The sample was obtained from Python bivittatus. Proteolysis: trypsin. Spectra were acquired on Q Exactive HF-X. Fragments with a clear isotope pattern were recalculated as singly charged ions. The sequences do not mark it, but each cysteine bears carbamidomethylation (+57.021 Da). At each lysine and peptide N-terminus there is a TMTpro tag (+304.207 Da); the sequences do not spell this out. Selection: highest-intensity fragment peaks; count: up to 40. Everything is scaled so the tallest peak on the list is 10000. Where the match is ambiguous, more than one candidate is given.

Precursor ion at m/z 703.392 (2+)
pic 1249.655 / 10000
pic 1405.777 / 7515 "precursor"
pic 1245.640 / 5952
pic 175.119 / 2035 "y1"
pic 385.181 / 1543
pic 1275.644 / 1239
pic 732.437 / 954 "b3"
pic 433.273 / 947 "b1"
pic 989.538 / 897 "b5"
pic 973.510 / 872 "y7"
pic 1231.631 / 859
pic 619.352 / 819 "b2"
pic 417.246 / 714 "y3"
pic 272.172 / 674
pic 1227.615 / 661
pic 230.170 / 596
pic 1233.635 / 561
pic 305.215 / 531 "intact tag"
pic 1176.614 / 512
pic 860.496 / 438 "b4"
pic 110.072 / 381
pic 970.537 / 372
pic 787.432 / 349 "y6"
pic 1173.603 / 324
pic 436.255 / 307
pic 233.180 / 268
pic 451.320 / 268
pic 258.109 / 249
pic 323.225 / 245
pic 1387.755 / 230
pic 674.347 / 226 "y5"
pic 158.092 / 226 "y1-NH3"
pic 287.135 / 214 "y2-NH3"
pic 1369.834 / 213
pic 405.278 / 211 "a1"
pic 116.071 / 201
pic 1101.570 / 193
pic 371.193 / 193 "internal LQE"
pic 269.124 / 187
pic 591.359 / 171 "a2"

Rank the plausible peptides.
QWLQEIER (very strong)